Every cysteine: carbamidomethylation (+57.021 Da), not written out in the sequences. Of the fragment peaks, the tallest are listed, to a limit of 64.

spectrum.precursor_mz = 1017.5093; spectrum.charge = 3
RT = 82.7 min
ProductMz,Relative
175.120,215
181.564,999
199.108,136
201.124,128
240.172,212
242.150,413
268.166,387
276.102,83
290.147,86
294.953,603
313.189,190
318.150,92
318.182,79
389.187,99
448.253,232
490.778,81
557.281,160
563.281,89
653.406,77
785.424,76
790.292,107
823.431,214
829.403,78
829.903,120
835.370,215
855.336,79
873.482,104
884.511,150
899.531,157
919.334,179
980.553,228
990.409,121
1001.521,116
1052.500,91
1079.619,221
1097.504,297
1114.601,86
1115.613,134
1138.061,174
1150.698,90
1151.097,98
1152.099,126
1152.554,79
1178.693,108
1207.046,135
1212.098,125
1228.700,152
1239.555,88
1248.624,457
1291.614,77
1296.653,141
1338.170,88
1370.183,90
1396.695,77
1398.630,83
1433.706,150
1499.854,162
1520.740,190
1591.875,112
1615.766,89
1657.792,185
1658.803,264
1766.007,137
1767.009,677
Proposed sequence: AK[+42.0106]AM[+15.9949]K[+42.0106]FADGFLIHSGQPVNDFIDTATR 0.40
Annotation:
175.120 y1
242.150 b2
313.189 b3
318.182 int(GFL)
389.187 int(K[+42.0106]AM[+15.9949])
448.253 y4
563.281 y5
823.431 y7
829.403 y15²⁺
829.903 y15²⁺ iso1
1052.500 y9
1248.624 y11
1433.706 y13
1520.740 y14
1657.792 y15
1658.803 y15 iso1

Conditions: The sample under study is from Saccharomyces cerevisiae. Conditions of this sample: material: cells; medium: medium lacking leucine and uracil. Protein digestion was performed with trypsin. The instrument in this experiment was Orbitrap Eclipse; ions were fragmented by HCD.